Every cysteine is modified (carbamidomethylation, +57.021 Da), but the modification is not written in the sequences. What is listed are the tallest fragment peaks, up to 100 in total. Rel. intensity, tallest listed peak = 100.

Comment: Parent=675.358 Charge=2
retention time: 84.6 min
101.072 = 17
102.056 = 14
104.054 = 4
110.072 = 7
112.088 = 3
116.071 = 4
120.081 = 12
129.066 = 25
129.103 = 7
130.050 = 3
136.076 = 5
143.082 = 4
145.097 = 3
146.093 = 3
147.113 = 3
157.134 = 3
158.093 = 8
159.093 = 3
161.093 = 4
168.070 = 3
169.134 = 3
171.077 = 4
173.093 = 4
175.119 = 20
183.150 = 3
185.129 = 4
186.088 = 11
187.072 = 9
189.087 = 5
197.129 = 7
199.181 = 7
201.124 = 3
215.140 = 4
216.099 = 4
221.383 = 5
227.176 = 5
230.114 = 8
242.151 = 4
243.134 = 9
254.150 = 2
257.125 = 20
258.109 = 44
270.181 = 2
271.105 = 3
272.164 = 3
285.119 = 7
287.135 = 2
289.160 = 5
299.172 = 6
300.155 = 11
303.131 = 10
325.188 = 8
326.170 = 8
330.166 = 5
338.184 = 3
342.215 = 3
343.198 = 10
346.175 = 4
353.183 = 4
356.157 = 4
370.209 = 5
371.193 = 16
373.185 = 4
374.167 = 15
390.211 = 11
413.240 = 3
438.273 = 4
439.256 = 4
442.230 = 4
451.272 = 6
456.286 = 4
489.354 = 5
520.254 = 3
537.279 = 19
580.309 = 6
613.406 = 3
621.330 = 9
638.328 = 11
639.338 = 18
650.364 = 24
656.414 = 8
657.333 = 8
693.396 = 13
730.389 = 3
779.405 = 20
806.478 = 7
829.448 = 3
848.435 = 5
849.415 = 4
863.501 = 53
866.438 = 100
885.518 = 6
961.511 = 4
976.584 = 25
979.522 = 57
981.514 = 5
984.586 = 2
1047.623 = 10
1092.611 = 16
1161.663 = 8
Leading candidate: AGQ[+0.9840]LLSELFTNR [likely, 80%]; else AGQ[+0.9840]LISELFTNR [unlikely, 15%]
These differ only by I and L, which have the same mass.
Neutral mass: 1348.701 Da
Matched peaks, taking the likeliest candidate: a2 at 101.072; immonium E at 102.056; immonium R-NH3 at 112.088; immonium F at 120.081; b2 at 129.066; y1-NH3 at 158.093; y1 at 175.119; int(GQ[+0.9840]) at 187.072; int(LL-CO) at 199.181; int(LS) at 201.124; int(Q[+0.9840]L-CO) at 215.140; int(TN) at 216.099; int(LL) at 227.176; a3 at 230.114; int(Q[+0.9840]L) at 243.134; b3 at 258.109; y2 at 289.160; int(GQ[+0.9840]L) at 300.155; int(LSE) at 330.166; a4 at 343.198; b4-H2O at 353.183; b4 at 371.193; y3-NH3 at 373.185; y3 at 390.211; int(GQ[+0.9840]LL) at 413.240; y4-NH3 at 520.254; y4 at 537.279; y5 at 650.364; y6 at 779.405; y7-H2O at 848.435; y7-NH3 at 849.415; y7 at 866.438; y8-H2O at 961.511; y8 at 979.522; y9 at 1092.611

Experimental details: The sample derives from Homo sapiens. Conditions of this sample: material: liver tissue; method: LC-MS/MS, Q Exactive HF. Proteins were digested with trypsin. Fragmentation mode: HCD.